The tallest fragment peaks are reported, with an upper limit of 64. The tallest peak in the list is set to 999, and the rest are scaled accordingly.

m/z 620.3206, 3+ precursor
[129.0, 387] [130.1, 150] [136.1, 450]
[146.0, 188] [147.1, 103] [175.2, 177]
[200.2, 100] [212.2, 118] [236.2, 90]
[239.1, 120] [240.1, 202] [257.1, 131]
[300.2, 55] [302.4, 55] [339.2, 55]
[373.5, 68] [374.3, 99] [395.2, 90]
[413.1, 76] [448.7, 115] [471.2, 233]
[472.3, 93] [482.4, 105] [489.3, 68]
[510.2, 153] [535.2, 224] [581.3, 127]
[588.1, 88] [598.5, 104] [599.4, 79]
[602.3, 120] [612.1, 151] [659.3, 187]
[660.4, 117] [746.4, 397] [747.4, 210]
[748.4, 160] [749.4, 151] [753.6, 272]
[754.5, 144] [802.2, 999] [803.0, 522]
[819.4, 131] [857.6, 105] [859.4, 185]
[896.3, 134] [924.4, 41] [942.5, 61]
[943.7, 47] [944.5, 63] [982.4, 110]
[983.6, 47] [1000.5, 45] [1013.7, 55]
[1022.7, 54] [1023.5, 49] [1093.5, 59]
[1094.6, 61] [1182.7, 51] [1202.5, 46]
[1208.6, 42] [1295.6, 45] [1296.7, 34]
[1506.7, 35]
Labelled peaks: 175.2 -> y1 +R | 374.3 -> y3 +AK | 471.2 -> y4 +P | 236.2 -> y4^2+ | 602.3 -> y5 +M | 659.3 -> y6 +G | 746.4 -> y7 +S | 859.4 -> y8 +L | 1093.5 -> y10 +AY | 1208.6 -> y11 +D | 1295.6 -> y12 +S | 753.6 -> y14^2+ +PL | 802.2 -> y15^2+ +P | 535.2 -> y15^3+ | 257.1 -> b2 +QQ | 129.0 -> b2^2+ | 1000.5 -> b9 | 239.1 -> b2-H2O | 240.1 -> b2-NH3 | 819.4 -> b8-H2O | 982.4 -> b9-H2O | 136.1 -> imm(Y) | 472.3 -> y4 isotope | 747.4 -> y7 isotope | 983.6 -> b9-H2O isotope | 1296.7 -> y12 isotope
Candidate peptides:
1. QQPPLSDAYLSGMPAKR (firm)
PTMs: none
Chemical formula: C81H131N23O25S
Precursor mass error: -0.4 ppm
Explained intensity: 56%
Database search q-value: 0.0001
Order not shown by the fragments: P4-L5, A8-Y9, A15-K16

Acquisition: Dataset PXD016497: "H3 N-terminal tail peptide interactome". Material from Xenopus laevis was analysed. Sample details: material: egg extract; extract: biotinylated H3.3 N-terminal tail peptide pull-down, streptavidin beads. Protease for the digest: trypsin. Acquired on Orbitrap Fusion with HCD. Fragment masses are of low resolution, good to about 0.5 m/z.